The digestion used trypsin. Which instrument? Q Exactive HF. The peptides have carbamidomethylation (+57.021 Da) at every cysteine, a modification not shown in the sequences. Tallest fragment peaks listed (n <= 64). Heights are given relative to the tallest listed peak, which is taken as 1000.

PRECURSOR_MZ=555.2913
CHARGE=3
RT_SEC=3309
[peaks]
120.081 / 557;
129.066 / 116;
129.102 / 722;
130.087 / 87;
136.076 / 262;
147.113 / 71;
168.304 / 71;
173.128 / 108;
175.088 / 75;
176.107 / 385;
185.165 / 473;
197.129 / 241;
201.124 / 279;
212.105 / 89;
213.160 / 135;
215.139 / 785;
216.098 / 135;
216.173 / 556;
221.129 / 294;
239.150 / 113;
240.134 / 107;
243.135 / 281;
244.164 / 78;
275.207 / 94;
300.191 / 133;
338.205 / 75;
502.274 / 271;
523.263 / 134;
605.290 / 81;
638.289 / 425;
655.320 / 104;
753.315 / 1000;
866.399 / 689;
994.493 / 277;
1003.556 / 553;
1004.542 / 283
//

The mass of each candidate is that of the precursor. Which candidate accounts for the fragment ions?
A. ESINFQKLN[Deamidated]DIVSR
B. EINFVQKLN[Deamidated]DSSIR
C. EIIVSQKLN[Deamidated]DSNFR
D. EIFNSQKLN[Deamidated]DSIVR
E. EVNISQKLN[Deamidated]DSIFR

C. Number of matched b and y ions: 0 for A, 1 for B, 7 for C, 1 for D and 0 for E.

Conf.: firm
Identified fragments:
120.08: immonium F
185.17: internal-IV-CO
213.16: internal-IV
215.14: a2
216.10: internal-SQ
243.14: b2
300.19: internal-IVS
338.21: b3-H2O
523.26: y4
605.29: y10^2
638.29: y5
753.32: y6
866.40: y7
994.49: y8